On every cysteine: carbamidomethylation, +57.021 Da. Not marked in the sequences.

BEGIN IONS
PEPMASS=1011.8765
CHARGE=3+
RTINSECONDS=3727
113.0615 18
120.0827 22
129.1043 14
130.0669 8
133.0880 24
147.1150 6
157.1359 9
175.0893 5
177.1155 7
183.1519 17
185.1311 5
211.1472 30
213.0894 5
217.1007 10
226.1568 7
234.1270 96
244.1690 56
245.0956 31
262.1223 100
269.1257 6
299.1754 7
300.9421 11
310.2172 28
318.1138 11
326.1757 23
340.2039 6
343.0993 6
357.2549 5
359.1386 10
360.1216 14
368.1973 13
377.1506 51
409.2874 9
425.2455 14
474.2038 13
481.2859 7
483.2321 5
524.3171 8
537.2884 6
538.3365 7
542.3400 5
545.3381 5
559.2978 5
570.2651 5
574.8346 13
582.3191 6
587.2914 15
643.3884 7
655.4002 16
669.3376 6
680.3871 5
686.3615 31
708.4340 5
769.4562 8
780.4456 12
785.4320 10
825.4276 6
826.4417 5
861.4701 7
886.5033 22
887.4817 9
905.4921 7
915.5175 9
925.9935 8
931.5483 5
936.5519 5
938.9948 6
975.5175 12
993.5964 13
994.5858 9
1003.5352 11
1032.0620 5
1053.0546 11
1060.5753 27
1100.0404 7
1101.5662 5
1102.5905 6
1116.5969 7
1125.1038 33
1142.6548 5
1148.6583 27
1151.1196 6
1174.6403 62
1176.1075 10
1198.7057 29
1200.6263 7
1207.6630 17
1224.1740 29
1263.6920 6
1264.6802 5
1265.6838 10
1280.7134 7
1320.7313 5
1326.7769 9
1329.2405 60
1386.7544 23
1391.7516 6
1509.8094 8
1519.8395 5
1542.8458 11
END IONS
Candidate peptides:
1. NFDPLVVEGLVEAMKQDGPTLHTNAIPK [firm, 99%]
Mods: none | Theoretical neutral mass: 3032.5641 Da | Bonds covered: 22 of 27 | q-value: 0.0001 | Order not shown by the fragments: N1-F2, A13-M14, G18-P19, T20-L21, N24-A25
Labelled peaks: 147.1150 is y1 +K, 244.1690 is y2 +P, 357.2549 is y3 +I, 542.3400 is y5 +NA, 643.3884 is y6 +T, 780.4456 is y7 +H, 994.5858 is y9 +TL, 1148.6583 is y11 +GP, 574.8346 is y11 2+, 1263.6920 is y12 +D, 1391.7516 is y13 +Q, 1519.8395 is y14 +K, 861.4701 is y16 2+ +AM, 925.9935 is y17 2+ +E, 975.5175 is y18 2+ +V, 1032.0620 is y19 2+ +L, 1060.5753 is y20 2+ +G, 1125.1038 is y21 2+ +E, 1174.6403 is y22 2+ +V, 1224.1740 is y23 2+ +V, 1280.7134 is y24 2+ +L, 1329.2405 is y25 2+ +P, 1386.7544 is y26 2+ +D, 262.1223 is b2 +NF, 377.1506 is b3 +D, 474.2038 is b4 +P, 587.2914 is b5 +L, 686.3615 is b6 +V, 785.4320 is b7 +V, 129.1043 is y1-H2O, 226.1568 is y2-H2O, 1116.5969 is y21-NH3 2+, 1320.7313 is y25-NH3 2+, 245.0956 is b2-NH3, 359.1386 is b3-H2O, 360.1216 is b3-NH3, 570.2651 is b5-NH3, 669.3376 is b6-NH3, 234.1270 is a2, 559.2978 is a5, 157.1359 is int AI-CO, 183.1519 is int PL-CO, 185.1311 is int AI, 211.1472 is int PL, 213.0894 is int DP, 299.1754 is int NAI, 310.2172 is int PLV, 326.1757 is int DPL, 409.2874 is int PLVV, 425.2455 is int DPLV, 120.0827 is immonium F

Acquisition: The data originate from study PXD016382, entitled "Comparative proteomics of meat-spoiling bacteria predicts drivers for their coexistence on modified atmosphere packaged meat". The sample: material: bacterial cells; medium: meat simulation medium; time: exponential growth phase. Protease for the digest: trypsin. For these measurements the instrument was Q Exactive HF-X and fragmentation was done by HCD.